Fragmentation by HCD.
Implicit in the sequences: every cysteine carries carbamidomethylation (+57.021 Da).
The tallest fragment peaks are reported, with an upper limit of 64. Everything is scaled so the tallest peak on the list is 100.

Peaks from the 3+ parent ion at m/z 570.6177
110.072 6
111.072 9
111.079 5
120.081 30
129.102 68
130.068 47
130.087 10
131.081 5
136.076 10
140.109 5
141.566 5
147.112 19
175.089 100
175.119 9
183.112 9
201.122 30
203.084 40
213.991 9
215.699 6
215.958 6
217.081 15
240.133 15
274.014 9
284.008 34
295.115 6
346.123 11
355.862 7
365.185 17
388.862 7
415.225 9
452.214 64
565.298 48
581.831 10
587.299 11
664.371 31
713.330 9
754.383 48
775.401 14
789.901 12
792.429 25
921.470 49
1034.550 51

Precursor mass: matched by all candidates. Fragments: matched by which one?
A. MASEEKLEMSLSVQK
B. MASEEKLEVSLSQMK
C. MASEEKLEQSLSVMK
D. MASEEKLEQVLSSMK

The answer is D.

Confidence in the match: 0.99
Marked peaks: 129.102 is y1-H2O, 130.087 is y1-NH3, 147.112 is y1, 175.089 is a2, 183.112 is internal LS-H2O, 201.122 is internal LS, 203.084 is b2, 217.081 is internal SE, 346.123 is internal SEE, 365.185 is y3, 452.214 is y4, 565.298 is y5, 581.831 is y10++, 664.371 is y6, 754.383 is y13++, 775.401 is y7-NH3, 789.901 is y14++, 792.429 is y7, 921.470 is y8, 1034.550 is y9